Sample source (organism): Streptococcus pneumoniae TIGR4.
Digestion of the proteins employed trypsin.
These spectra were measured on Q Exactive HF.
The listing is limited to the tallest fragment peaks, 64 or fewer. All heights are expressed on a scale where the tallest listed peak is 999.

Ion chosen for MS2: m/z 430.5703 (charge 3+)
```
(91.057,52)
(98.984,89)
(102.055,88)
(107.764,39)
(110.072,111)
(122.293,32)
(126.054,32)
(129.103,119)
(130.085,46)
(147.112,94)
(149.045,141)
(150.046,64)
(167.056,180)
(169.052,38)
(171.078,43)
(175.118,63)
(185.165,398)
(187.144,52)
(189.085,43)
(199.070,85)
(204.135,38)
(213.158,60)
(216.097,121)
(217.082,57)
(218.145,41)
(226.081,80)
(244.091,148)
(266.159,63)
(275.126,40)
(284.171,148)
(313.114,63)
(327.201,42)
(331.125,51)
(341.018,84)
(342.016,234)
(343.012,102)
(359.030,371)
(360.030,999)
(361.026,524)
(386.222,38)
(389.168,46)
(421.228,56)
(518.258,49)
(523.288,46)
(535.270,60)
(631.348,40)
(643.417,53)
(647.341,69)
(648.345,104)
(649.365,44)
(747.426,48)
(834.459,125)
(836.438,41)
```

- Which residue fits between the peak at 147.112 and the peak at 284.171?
  It works out to 137.059, which fits histidine (H) (residue mass 137.059).

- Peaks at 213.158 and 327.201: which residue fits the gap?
  Spacing 114.043 -> asparagine (N), residue mass 114.043.

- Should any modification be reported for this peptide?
  None to report.

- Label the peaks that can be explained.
  immonium E at 102.055, immonium H at 110.072, y1-18 at 129.103, y1-17 at 130.085, y1 at 147.112, a2 at 185.165, b2 at 213.158, y2-18 at 266.159, y2 at 284.171, int(NES-18) at 313.114, b3 at 327.201, int(NES) at 331.125, int(NHH) at 389.168, y3 at 421.228, y4 at 535.270, y6 at 747.426, y7 at 834.459

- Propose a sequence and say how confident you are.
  {"VINESVINHHK": "99%"}

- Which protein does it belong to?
  Uncharacterized protein (SP_1145, A0A0H2UQ82), residues 248 to 258.

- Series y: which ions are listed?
  y1, y2, y3, y4, y6 and y7.

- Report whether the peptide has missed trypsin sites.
  None.